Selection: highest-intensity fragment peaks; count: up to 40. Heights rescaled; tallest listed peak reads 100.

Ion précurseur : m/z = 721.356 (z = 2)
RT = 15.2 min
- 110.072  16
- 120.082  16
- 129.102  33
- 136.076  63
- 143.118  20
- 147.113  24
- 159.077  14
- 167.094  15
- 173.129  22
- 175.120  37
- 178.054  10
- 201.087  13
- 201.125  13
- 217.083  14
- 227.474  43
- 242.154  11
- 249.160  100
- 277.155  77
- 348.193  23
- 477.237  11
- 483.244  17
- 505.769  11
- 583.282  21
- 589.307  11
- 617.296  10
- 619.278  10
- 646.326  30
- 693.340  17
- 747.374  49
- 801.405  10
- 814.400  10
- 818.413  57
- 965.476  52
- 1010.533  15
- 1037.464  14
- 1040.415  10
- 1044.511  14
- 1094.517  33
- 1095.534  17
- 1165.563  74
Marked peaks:
  147.113 y1 +K
  589.307 y4 +ND(cam)R
  646.326 y5 +G
  747.374 y6 +T
  818.413 y7 +A
  965.476 y8 +F
  483.244 y8^2+
  1094.517 y9 +E
  1165.563 y10 +A
  583.282 y10^2+
  277.155 b2 +YL
  348.193 b3 +A
  477.237 b4 +E
  129.102 y1-H2O
  249.160 a2
  159.077 int TG
  201.087 int AE
  120.082 immonium F
  136.076 immonium Y
Plausible peptides: {"YLAEFATGND(cam)RK": "70%"}
Measured neutral mass: 1440.697 Da

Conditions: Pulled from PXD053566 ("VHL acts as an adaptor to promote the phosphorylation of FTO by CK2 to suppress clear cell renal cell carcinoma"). Species sampled: Homo sapiens. The protein sample was treated with trypsin for digestion. Spectra from Q Exactive HF, fragmentation method HCD.